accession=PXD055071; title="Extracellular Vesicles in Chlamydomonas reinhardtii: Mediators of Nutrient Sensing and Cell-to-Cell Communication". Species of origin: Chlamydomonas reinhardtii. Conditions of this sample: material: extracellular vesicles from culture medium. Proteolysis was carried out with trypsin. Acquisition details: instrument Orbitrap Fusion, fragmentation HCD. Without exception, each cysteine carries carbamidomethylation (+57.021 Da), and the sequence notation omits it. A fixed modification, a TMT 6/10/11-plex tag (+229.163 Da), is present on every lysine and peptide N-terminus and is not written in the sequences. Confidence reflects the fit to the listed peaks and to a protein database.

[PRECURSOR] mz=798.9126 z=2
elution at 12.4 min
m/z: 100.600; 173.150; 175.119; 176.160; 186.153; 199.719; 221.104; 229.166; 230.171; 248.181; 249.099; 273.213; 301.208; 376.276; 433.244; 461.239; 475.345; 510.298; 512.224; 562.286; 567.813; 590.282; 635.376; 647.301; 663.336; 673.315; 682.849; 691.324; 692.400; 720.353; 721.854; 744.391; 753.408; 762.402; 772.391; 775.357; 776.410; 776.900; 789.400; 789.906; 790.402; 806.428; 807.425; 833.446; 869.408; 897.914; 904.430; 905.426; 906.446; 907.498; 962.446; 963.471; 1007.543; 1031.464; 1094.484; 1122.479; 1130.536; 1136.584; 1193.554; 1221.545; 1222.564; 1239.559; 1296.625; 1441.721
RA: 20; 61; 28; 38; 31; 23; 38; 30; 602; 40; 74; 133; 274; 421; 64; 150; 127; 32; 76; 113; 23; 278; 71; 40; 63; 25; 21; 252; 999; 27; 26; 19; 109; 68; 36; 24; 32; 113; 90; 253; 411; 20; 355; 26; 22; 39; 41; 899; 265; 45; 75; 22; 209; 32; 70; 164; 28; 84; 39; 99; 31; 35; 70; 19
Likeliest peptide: ACETVDGCVK
Posterior probability: 99%
Molecular formula: C60[13C]8H115N15[15N]2O22S2
Monoisotopic mass: 1595.8053 Da
Share of listed intensity explained: 80%
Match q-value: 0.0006
Order not fixed by the main ion series: none
Peak identities:
* 230.17 = intact tag
* 273.21 = a1
* 301.21 = b1
* 376.28 = y1
* 433.24 = a2
* 461.24 = b2
* 475.35 = y2
* 562.29 = a3
* 590.28 = b3
* 635.38 = y3
* 663.34 = a4
* 673.32 = b4-H2O
* 691.32 = b4
* 692.40 = y4
* 762.40 = a5
* 772.39 = b5-H2O
* 789.91 = parent-H2O 2+
* 790.40 = b5
* 807.43 = y5
* 905.43 = b6
* 962.45 = b7
* 1007.54 = y7
* 1094.48 = a8
* 1122.48 = b8
* 1136.58 = y8
* 1193.55 = a9
* 1221.55 = b9
* 1296.63 = y9